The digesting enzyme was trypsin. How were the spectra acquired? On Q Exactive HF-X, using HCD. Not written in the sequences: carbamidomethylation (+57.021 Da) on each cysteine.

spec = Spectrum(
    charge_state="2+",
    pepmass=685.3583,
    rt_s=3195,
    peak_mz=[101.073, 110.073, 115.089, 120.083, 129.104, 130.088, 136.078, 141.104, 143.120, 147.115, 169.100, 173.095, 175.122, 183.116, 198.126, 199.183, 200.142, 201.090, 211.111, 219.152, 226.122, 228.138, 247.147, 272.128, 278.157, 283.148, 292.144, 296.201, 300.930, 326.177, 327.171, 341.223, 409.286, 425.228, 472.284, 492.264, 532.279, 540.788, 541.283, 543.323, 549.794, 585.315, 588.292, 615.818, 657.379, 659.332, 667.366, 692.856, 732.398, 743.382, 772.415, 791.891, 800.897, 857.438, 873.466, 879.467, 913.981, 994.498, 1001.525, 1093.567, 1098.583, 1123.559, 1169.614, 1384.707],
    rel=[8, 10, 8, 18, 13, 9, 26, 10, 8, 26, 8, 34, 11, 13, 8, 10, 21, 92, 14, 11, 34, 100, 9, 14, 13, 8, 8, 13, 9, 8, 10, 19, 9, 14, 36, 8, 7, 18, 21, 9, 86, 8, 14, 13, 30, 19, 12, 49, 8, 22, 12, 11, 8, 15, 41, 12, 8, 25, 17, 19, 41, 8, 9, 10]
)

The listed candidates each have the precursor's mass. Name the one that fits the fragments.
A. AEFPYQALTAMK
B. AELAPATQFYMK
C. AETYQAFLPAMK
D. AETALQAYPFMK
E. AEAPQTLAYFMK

E (AEAPQTLAYFMK). A count of matched b and y ions gives 5 for A, 6 for B, 5 for C, 6 for D and 14 for E.

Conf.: 99%
Fragment matches: y1 (147.12), y2 (278.16), y3 (425.23), y4 (588.29), y5 (659.33), y6 (772.42), y7 (873.47), y8 (1001.53), y9 (1098.58), y9^2+ (549.79), y10 (1169.61), y10^2+ (585.32), b2 (201.09), b3 (272.13), y1-18 (129.10), y1-17 (130.09), y8-18^2+ (492.26), y9-18^2+ (540.79), y9-17^2+ (541.28), a2 (173.10), internal AP-28 (141.10), internal AP (169.10), internal PQ-28 (198.13), internal PQ (226.12), internal PQT (327.17), immonium Q (101.07), immonium F (120.08), immonium Y (136.08)
Looks chimeric with: INIIDTPGHVDFTVEVER/3 at m/z 685.37, with y1 (175.12), b2 (228.14), b3 (341.22), y4 (532.28), y6 (732.40), y7 (879.47), y8 (994.50), y9 (1093.57), y12 (1384.71)